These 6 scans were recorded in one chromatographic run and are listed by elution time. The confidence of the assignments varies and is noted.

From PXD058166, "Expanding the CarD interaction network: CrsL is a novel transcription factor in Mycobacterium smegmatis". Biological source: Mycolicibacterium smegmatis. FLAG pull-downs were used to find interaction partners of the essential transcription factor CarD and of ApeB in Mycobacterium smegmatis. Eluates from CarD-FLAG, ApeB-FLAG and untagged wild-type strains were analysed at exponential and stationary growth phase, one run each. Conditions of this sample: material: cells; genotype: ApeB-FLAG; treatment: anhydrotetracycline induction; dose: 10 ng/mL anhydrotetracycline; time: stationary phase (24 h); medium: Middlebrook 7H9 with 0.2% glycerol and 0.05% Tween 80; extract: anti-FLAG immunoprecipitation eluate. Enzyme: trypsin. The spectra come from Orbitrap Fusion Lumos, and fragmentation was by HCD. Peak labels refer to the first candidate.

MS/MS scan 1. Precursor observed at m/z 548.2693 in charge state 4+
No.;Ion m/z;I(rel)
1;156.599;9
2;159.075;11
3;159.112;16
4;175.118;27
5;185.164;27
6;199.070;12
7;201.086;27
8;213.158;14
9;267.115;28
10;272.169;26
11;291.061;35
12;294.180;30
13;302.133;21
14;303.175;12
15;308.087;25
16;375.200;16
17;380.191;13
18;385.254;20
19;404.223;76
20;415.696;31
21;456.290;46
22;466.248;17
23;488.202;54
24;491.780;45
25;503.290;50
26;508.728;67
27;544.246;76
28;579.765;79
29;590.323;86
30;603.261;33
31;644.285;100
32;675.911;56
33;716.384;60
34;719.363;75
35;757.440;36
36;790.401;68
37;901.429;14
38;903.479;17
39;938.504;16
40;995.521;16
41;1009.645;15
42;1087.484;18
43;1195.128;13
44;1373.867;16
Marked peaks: 175.118 is y1 +R, 303.175 is y2 +Q, 404.223 is y3 +T, 503.290 is y4 +V, 590.323 is y5 +S, 719.363 is y6 +E, 790.401 is y7 +A, 903.479 is y8 +L, 603.261 is b5, 302.133 is b5++, 415.696 is b7++ +VQ, 901.429 is b8 +A, 508.728 is b9++ +D, 1087.484 is b10 +A, 544.246 is b10++, 579.765 is b11++ +A, 644.285 is b12++ +E, 201.086 is internal EA
Call: HHEAQVQADAAELAESVTQR (99%)

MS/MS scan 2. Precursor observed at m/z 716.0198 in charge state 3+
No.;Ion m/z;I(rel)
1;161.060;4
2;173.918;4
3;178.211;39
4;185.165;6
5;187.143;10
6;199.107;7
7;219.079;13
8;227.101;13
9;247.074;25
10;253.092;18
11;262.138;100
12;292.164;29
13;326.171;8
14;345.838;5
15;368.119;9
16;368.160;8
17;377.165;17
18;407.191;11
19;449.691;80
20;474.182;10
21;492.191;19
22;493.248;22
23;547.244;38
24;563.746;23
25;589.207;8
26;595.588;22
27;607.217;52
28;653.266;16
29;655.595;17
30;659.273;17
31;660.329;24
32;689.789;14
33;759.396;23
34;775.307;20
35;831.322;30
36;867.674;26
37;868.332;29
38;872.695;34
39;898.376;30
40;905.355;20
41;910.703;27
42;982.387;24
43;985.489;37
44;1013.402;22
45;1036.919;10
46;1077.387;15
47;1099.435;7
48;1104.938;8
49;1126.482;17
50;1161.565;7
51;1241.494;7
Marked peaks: 547.244 is y5, 660.329 is y6 +L, 759.396 is y7 +V, 985.489 is y9 +PE, 493.248 is y9++, 1161.565 is b11
Call: VKMEVFDGPGTPEVLGDEAR (60%)

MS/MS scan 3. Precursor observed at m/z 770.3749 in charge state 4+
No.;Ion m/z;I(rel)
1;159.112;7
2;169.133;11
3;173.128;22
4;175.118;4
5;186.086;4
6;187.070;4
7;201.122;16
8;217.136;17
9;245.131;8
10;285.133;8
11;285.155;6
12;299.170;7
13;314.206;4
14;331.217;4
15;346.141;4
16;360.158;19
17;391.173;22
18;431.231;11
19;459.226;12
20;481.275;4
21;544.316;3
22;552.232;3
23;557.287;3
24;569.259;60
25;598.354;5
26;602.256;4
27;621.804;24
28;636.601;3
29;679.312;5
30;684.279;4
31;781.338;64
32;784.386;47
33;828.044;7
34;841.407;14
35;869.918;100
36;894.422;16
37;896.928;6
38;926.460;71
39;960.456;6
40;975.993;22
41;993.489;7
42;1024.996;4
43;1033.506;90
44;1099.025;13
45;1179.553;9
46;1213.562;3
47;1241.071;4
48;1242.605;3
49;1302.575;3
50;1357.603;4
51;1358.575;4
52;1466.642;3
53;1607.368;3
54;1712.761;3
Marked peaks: 175.118 is y1 +R, 569.259 is y4 +PC[Carbamidomethyl]H, 285.133 is y4++, 684.279 is y5 +D, 781.338 is y6 +P, 391.173 is y6++, 894.422 is y7 +I, 993.489 is y8 +V, 1179.553 is y10 +GE, 1241.071 is y22++, 201.122 is b2 +SL, 314.206 is b3 +L, 598.354 is b6 +GQV, 552.232 is y4-NH3, 481.275 is b5-H2O, 173.128 is a2, 285.155 is internal GQV, 299.170 is internal LGQ
Call: SLLGQVMTSRPC[Carbamidomethyl]PVC[Carbamidomethyl]GGVGEVIPDPC[Carbamidomethyl]HR (90%)

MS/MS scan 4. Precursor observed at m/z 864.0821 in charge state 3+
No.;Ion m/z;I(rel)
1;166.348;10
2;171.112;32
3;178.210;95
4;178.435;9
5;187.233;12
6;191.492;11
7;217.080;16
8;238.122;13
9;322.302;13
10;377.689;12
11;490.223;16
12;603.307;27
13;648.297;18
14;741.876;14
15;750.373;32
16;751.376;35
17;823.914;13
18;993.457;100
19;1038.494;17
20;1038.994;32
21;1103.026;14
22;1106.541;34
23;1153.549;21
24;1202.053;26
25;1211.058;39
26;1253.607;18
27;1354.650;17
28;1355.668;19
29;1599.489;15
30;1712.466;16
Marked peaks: 490.223 is y4, 603.307 is y5 +I, 750.373 is y6 +F, 993.457 is y9 +GAD, 1106.541 is y10 +I, 1253.607 is y11 +F, 1354.650 is y12 +T, 741.876 is y13++ +K, 1038.494 is y18++, 171.112 is b2 +AV, 1202.053 is y21-NH3++, 217.080 is internal DT, 1038.994 is y18++ iso1
Call: AVDTQDTDVYKTFIGADFIEEGR (90%)

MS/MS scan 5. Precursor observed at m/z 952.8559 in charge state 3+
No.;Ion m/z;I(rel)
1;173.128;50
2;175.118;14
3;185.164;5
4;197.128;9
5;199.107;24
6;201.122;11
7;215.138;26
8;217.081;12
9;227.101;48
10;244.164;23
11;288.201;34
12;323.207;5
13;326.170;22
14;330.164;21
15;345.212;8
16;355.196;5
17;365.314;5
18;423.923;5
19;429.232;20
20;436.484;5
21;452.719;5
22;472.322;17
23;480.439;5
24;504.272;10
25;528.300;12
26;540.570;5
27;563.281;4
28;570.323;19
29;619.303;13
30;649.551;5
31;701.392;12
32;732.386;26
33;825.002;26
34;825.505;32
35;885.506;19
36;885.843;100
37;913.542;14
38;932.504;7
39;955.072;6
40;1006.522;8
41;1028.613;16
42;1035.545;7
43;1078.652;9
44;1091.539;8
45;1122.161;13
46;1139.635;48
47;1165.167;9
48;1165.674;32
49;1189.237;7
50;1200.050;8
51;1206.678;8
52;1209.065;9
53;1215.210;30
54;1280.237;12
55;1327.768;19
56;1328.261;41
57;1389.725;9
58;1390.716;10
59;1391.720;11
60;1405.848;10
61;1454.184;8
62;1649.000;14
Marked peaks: 175.118 is y1 +R, 288.201 is y2 +I, 472.322 is y4 +AL, 701.392 is y6 +ND, 913.542 is y8 +VI, 1139.635 is y10 +PE, 570.323 is y10++, 217.081 is b2 +SE, 330.164 is b3 +L, 429.232 is b4 +V, 528.300 is b5 +V, 1006.522 is b11, 326.170 is internal PEV
Call: SELVVVGGAGHLVQLEEPEVINDALIR (90%)
Probable second peptide in the scan: ELGTTIFHPVGTC[Carbamidomethyl]AMGAFDTHGLPTSATTVLDTDLR (4+), giving 504.272 is y4, 619.303 is y5, 732.386 is y6, 932.504 is y8

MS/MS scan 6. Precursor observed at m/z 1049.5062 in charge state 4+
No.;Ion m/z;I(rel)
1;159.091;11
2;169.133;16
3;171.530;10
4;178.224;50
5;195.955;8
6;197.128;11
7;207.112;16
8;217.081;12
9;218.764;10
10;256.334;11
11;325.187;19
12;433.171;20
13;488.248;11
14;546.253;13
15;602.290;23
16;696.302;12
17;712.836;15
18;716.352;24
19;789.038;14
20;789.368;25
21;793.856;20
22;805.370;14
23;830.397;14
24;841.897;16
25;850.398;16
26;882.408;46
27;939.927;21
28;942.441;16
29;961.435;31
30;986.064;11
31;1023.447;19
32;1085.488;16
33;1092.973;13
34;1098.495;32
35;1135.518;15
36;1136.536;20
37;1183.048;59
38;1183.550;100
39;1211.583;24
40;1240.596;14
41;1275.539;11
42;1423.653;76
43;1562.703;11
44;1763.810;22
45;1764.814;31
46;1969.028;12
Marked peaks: 716.352 is y6, 830.397 is y7 +N, 961.435 is y8 +M, 1098.495 is y9 +H, 1211.583 is y10 +I, 1423.653 is y12 +PD, 805.370 is y13++ +W, 1763.810 is y15 +PG, 882.408 is y15++, 1183.048 is y21++, 789.038 is y21+++, 433.171 is b4-H2O, 546.253 is b5-H2O, 793.856 is b15-H2O++, 850.398 is b16-H2O++, 207.112 is a2, 169.133 is internal PV-CO, 197.128 is internal PV, 217.081 is internal SE, 325.187 is internal PVGA, 488.248 is internal PVGAY, 602.290 is internal PVGAYN, 159.091 is immonium W, 789.368 is y21+++ iso1, 1183.550 is y21++ iso1, 1764.814 is y15 iso1
Call: SFSEIGSEHGPFDLTLLPVGAYNPGWPDIHMNPEESVR (90%)